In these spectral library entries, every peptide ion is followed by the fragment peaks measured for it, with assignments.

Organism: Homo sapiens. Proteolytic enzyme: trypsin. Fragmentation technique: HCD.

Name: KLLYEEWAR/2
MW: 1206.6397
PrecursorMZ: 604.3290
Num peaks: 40
84.04 11 Imm-E-H2O
84.08 89 Imm-K-NH3
86.10 42 Imm-L/I
101.11 8 a1
102.06 7 Imm-E
110.07 15
120.08 23
127.09 11
129.07 5
129.10 100
130.09 11
133.04 10
136.08 22 Imm-Y
147.11 24
157.06 8
159.09 8 Imm-W
173.13 6
175.12 12 y1
197.16 18
199.18 5
201.12 5
220.08 12
225.16 6 b2-NH3
242.19 8 b2
248.07 10
260.20 8
294.18 5
301.10 11
319.11 17
337.26 6 b3-H2O
561.28 8 y4
595.81 7 precursor-NH3²⁺
690.32 10 y5
791.39 18
853.38 26 y6
890.47 8
896.43 5
961.50 12
966.47 42 y7
1079.55 18 y8
Confidence: 99%

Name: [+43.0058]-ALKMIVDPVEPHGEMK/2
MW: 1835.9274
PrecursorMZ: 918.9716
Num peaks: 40
127.09 16
129.10 27 y1-H2O
136.08 8
144.11 5
147.11 11 y1
157.13 9
185.13 13
202.15 9
294.18 9
313.19 8
339.20 24 b3-NH3
356.23 79 b3
416.23 10
464.22 12 y4
470.24 15 b4-NH3
487.27 36 b4
583.32 14 b5-NH3
600.35 12 b5
601.27 11 y5
671.36 18
698.33 77 y6
746.35 9
797.42 5 b7-NH3
809.36 5 y7-H2O
827.37 15 y7
868.44 5
888.99 5
897.50 17
897.99 17
910.46 10 precursor-NH3²⁺
910.99 5
1006.49 5
1023.49 100 y9
1120.50 5 y10-H2O
1138.52 46 y10
1208.61 5
1237.58 50 y11
1350.68 23 y12
1481.72 18 y13
1482.71 21 y13+i
Confidence: 98%

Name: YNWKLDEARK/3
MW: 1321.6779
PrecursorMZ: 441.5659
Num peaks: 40
120.08 9
129.10 29 y1-H2O
130.05 7
134.99 21
136.08 100 Imm-Y
147.11 6 y1
155.12 7
159.09 14 Imm-W
166.97 33
175.12 6
177.03 18
203.12 8
209.10 13
210.01 13
215.14 7
231.04 13
233.09 14
243.14 5 y4-H2O²⁺
261.09 5 b2-NH3
273.13 12
298.16 8
313.03 35
367.04 9
374.25 7 y3
375.20 6
413.30 9
424.23 5
425.26 6
430.26 11 y7²⁺
503.29 10 y4
523.29 14 y8²⁺
571.80 6 y9-NH3²⁺
580.32 10 y9²⁺
603.31 7
618.32 17 y5
630.35 4
652.39 10
684.35 6
731.40 35 y6
859.50 13 y7
Confidence: 99%